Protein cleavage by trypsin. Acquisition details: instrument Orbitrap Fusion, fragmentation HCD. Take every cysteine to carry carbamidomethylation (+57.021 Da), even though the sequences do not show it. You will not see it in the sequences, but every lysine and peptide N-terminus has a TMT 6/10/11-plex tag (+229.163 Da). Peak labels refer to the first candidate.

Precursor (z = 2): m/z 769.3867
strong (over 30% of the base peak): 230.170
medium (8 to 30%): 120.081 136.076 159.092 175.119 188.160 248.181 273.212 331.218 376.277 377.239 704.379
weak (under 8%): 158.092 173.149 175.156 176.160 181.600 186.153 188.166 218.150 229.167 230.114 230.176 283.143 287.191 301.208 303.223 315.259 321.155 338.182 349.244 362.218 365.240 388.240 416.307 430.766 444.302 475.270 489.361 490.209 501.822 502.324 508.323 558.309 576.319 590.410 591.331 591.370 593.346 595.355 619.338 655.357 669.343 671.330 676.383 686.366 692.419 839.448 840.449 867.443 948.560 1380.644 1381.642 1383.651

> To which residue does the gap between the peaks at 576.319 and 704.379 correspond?
For a gap of 128.060, the match is glutamine (Q), with residue mass 128.059.

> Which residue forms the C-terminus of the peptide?
Arginine (R).

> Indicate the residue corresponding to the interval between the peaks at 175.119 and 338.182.
The gap comes to 163.063. The residue that fits is tyrosine (Y), residue mass 163.063.

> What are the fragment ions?
ion	m/z
imm F	120.08
imm Y	136.08
y1-NH3	158.09
imm W	159.09
y1	175.12
tag ion	230.17
a1	273.21
b1	301.21
y2-NH3	321.16
y2	338.18
b2	388.24
b3	475.27
b4-H2O	558.31
b4	576.32
y4	671.33
a5	676.38
b5-H2O	686.37
b5	704.38
a6	839.45
a6 isotope	840.45
b6	867.44

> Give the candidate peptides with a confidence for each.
{"ASSTQYFWYR": "secure"}
Another precursor seems to contribute: TIFTQETLK (2+), giving y1 376.28, b2 444.30, y2 489.36, y3 590.41, b3 591.37, b4 692.42, y6 948.56